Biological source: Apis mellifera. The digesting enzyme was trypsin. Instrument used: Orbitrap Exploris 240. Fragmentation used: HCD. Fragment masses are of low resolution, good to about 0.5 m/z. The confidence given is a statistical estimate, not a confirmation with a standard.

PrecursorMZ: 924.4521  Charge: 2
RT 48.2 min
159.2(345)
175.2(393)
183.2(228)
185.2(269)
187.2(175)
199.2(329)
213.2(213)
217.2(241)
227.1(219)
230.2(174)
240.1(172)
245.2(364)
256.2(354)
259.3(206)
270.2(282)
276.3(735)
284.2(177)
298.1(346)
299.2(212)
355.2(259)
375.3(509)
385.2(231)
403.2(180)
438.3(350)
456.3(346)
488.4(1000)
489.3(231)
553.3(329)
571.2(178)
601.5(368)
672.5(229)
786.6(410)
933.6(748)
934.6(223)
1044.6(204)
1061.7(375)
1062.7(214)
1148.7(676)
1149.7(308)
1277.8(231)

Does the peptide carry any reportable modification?
Yes, namely cyclisation to pyroglutamate on the N-terminus.

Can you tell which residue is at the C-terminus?
Residue: arginine (R).

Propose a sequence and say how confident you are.
(pyro)-QWGTDESQFNAILVTR
Match probability: 0.99
Competing matches: none close

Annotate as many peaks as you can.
[(175.2, "y1"), (276.3, "y2"), (375.3, "y3"), (488.4, "y4"), (601.5, "y5"), (672.5, "y6"), (786.6, "y7"), (933.6, "y8"), (1061.7, "y9"), (1148.7, "y10"), (1277.8, "y11"), (298.1, "b2"), (355.2, "b3"), (456.3, "b4"), (571.2, "b5"), (259.3, "y2-NH3"), (438.3, "b4-H2O"), (553.3, "b5-H2O"), (1044.6, "b9-H2O"), (270.2, "a2"), (159.2, "imm. W"), (489.3, "y4 M+1"), (934.6, "y8 M+1"), (1062.7, "y9 M+1"), (1149.7, "y10 M+1")]

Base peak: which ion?
For m/z 488.4, the assignment is y4: the last 4 residues (LVTR), charge 1+.